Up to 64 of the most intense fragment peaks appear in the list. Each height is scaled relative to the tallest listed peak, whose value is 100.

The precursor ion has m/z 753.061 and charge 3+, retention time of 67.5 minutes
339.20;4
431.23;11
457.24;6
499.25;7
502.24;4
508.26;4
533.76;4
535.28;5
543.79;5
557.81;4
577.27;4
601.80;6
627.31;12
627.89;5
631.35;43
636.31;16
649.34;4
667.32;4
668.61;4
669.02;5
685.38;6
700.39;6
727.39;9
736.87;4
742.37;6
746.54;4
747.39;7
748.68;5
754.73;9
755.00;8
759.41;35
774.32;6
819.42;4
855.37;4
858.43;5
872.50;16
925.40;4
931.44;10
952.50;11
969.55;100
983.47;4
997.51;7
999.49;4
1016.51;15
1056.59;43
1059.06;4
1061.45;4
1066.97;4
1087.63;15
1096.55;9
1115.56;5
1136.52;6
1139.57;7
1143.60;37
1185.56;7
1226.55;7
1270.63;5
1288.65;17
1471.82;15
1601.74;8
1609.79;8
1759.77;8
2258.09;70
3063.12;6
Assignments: 431.23: y3 +QQR, 631.35: y5 +SL, 759.41: y6 +Q, 872.50: y7 +L, 969.55: y8 +P, 1056.59: y9 +S, 1143.60: y10 +S, 700.39: b6, 508.26: b9²⁺ +NNS, 1288.65: b12 +VSS, 742.37: y6-NH3, 952.50: y8-NH3, 999.49: y18-H2O²⁺, 997.51: b9-H2O, 499.25: b9-H2O²⁺, 1096.55: b10-H2O, 1270.63: b12-H2O, 636.31: b12-NH3²⁺, 1609.79: b15-NH3, 747.39: precursor-NH3³⁺, 339.20: PLQ internal
Peptide matches:
  LKETIDNNSVSSPLQSLQQR (0.90)
PTMs: none
Monoisotopic mass: 2256.1710 Da
Share of listed intensity explained: 54%
Source protein: Eukaryotic translation initiation factor 3 subunit E (EIF3E, P60228)
Organism: Homo sapiens
Residues whose order the peaks leave open: L1-D6, N7-S9, S16-L17, Q18-R20

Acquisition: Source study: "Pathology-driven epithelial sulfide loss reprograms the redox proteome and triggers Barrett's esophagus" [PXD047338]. Biological source: Homo sapiens. Sample conditions: material: esophageal biopsy. Cleaved with trypsin. Mass spectrometer used: timsTOF Pro 2.